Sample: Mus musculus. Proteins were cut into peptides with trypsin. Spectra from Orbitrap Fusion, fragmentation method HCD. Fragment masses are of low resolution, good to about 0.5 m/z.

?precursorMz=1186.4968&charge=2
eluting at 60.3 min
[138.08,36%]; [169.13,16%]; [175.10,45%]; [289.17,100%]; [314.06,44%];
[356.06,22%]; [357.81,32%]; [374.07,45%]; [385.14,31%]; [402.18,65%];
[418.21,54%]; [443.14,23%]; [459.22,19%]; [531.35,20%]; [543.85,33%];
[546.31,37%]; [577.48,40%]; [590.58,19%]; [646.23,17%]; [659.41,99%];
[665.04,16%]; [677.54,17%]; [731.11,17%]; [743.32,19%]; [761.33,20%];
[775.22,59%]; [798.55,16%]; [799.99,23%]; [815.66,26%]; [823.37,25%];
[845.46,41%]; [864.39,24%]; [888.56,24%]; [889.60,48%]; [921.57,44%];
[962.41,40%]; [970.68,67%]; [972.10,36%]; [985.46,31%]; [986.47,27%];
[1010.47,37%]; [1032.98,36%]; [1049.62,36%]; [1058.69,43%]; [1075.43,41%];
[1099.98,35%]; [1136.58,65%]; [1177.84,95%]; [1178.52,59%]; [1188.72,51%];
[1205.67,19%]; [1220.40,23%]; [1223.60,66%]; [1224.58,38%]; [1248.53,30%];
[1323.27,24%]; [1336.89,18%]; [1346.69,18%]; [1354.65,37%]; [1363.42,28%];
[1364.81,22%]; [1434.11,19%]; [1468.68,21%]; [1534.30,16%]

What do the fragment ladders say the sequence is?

For precursor m/z 1186.4968 and charge 2+: neutral mass 2370.979 Da.

The y series is read from the C-terminus and starts from water plus a proton (19.018):
y1 175.10: +156.08 = R
y2 289.17: +114.07 = N
y3 418.21: +129.04 = E
y4 546.31: +128.10 = K/Q
y5 659.41: +113.10 = L/I
y 962.41: +303.00 = a gap that may be F + R, or M(+15.99) + R (this step gives no order)
y 1049.62: +87.21 = S
y 1136.58: +86.96 = S
y 1223.60: +87.02 = S
y 1354.65: +131.05 = M
y 1468.68: +114.03 = N
Step from the final y ion to the whole peptide (MH+): 903.31 = an open gap

From a start of one proton (1.007), the b ions read from the N-terminal end:
b 402.18: +401.17 = an open gap
b 531.35: +129.17 = E
b 646.23: +114.88 = D
b 775.22: +128.99 = E

The complement of y 1468.68 lies 129.09 from b 775.22: E

Together the steps give [401.17]EDEENMSSS[303.00]L(K/Q)ENR, with each open stretch written as its mass. L = Leu or Ile.

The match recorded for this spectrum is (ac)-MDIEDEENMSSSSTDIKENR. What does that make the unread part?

401.17: (ac)-MDI, 401.162 by calculation
303.00: STD, 303.107 by calculation
Total: 2370.979 Da calculated, 2370.979 Da from the precursor.

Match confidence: confident
Fragment assignments:
* 175.10 = y1
* 289.17 = y2
* 374.07 = a3
* 402.18 = b3
* 418.21 = y3
* 531.35 = b4
* 546.31 = y4
* 646.23 = b5
* 659.41 = y5
* 775.22 = b6
* 921.57 = y16^2
* 962.41 = y8
* 1049.62 = y9
* 1099.98 = y19^2
* 1136.58 = y10
* 1177.84 = precursor-H2O^2
* 1205.67 = y11-H2O
* 1223.60 = y11
* 1224.58 = y11 isotope
* 1354.65 = y12
* 1468.68 = y13